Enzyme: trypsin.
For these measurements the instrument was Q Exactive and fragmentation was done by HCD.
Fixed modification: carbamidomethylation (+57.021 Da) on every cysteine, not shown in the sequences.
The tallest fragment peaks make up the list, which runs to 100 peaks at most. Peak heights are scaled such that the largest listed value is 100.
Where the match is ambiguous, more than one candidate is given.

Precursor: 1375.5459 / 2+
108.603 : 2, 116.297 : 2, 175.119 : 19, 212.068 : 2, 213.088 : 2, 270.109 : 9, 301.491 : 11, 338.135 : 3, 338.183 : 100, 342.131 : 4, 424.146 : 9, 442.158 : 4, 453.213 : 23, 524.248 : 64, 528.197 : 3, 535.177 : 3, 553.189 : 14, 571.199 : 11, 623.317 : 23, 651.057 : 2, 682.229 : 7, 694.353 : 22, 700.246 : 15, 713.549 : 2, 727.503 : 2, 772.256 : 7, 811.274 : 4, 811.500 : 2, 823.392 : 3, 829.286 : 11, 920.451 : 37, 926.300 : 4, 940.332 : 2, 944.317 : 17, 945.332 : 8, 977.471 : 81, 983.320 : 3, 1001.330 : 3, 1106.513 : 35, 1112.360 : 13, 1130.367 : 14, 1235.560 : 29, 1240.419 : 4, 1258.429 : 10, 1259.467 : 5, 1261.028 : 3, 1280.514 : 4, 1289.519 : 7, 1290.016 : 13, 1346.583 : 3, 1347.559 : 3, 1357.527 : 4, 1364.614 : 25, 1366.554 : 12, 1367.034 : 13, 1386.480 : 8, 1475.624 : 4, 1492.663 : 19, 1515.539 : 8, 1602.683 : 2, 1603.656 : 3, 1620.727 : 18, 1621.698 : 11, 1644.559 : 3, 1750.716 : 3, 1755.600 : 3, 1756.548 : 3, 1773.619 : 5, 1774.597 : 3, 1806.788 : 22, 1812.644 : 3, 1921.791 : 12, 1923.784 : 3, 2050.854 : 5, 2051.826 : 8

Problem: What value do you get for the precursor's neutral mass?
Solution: 2749.077 Da, from (m/z − 1.00728) × 2.

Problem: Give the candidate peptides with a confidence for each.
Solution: GDGPDEEEDGEQQEEEGPEAVADYR (confidence 99%)

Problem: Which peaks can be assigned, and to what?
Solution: 175.119 y(1) | 338.183 y(2) | 453.213 y(3) | 524.248 y(4) | 623.317 y(5) | 694.353 y(6) | 823.392 y(7) | 920.451 y(8) | 977.471 y(9) | 1106.513 y(10) | 1235.560 y(11) | 1364.614 y(12) | 1492.663 y(13) | 1620.727 y(14) | 1806.788 y(16) | 1921.791 y(17) | 2050.854 y(18) | 1261.028 y(22)(2+) | 1289.519 y(23)(2+) | 442.158 b(5) | 571.199 b(6) | 700.246 b(7) | 829.286 b(8) | 944.317 b(9) | 1001.330 b(10) | 1130.367 b(11) | 1258.429 b(12) | 1386.480 b(13) | 1515.539 b(14) | 1644.559 b(15) | 1773.619 b(16) | 1346.583 y(12)-H2O | 1347.559 y(12)-NH3 | 1475.624 y(13)-NH3 | 1602.683 y(14)-H2O | 1280.514 y(23)-H2O(2+) | 212.068 b(3)-H2O | 424.146 b(5)-H2O | 553.189 b(6)-H2O | 682.229 b(7)-H2O | 811.274 b(8)-H2O | 926.300 b(9)-H2O | 983.320 b(10)-H2O | 1112.360 b(11)-H2O | 1240.419 b(12)-H2O | 1755.600 b(16)-H2O | 1812.644 b(17)-H2O | 1366.554 p-H2O(2+) | 1367.034 p-NH3(2+) | 213.088 internal PD | 270.109 internal DGP | 342.131 internal PDE | 1290.016 y(23)(2+) isotope

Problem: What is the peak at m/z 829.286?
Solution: The signal at m/z 829.286 corresponds to b(8), namely the first 8 residues (GDGPDEEE), charge 1+.

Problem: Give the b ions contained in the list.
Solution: b5, b6, b7, b8, b9, b10, b11, b12, b13, b14, b15 and b16.

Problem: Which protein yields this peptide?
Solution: X-ray repair cross-complementing protein 5 (XRCC6, O93257, Gallus gallus), residues 28 to 52.